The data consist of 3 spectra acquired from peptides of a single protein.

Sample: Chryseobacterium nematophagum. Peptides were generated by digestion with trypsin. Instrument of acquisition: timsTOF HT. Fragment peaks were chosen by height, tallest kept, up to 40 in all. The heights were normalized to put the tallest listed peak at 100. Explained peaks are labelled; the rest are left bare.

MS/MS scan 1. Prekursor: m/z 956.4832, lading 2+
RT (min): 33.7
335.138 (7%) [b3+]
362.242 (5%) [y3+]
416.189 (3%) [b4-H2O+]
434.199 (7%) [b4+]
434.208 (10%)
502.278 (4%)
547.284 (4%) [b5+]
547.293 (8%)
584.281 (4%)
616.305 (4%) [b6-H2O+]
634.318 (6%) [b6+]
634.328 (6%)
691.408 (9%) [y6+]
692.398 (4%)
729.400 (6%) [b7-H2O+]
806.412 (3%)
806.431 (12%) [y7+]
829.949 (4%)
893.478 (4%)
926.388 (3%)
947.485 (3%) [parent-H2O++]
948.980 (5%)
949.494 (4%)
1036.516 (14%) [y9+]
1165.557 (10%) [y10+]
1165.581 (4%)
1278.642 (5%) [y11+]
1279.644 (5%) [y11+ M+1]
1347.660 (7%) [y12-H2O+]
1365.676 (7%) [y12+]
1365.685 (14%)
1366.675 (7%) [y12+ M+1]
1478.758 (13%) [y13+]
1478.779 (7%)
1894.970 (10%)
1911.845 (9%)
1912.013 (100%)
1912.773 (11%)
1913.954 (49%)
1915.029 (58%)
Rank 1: GNYVISIETEN(deam)ETVSKK [98%]

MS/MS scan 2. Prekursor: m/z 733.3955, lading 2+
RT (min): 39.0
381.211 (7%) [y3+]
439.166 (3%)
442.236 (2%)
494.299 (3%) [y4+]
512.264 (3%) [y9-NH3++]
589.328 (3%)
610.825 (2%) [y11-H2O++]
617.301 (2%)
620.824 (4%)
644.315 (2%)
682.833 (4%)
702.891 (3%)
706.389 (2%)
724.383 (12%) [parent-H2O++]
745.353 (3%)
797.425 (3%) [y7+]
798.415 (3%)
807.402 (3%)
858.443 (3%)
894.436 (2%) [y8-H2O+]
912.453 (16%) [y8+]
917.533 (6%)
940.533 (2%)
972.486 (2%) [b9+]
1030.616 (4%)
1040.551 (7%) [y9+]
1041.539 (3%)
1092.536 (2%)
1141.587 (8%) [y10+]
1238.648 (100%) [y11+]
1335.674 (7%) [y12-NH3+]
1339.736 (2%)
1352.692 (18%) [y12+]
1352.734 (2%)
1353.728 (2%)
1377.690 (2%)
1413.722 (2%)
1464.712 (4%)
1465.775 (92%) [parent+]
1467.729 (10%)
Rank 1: LNPTKDAMTIFSK [99%]

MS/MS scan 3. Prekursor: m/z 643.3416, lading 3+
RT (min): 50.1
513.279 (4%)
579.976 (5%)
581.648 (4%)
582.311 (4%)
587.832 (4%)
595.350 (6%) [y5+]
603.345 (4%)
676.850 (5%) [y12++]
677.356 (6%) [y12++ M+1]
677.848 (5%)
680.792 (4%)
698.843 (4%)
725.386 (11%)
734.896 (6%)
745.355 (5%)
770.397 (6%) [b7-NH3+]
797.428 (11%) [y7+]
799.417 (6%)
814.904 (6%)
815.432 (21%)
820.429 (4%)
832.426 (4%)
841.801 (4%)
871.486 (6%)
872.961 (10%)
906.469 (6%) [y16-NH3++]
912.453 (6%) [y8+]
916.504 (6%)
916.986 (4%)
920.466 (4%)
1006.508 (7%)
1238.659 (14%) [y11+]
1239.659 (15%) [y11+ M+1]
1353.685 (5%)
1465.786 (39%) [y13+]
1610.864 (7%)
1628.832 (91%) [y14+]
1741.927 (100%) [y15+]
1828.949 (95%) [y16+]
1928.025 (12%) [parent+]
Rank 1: VSIYLNPTKDAMTIFSK [99%]

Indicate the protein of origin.
T9SS C-terminal target domain-containing protein (D1632_13610, A0A3M7L9H3).

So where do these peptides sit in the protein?
VSIYLNPTKDAMTIFSK (206-222), LNPTKDAMTIFSK (210-222), GNYVISIETENETVSKK (259-275).

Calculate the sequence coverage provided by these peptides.
The coverage comes to 34 of 278 residues, or 12%.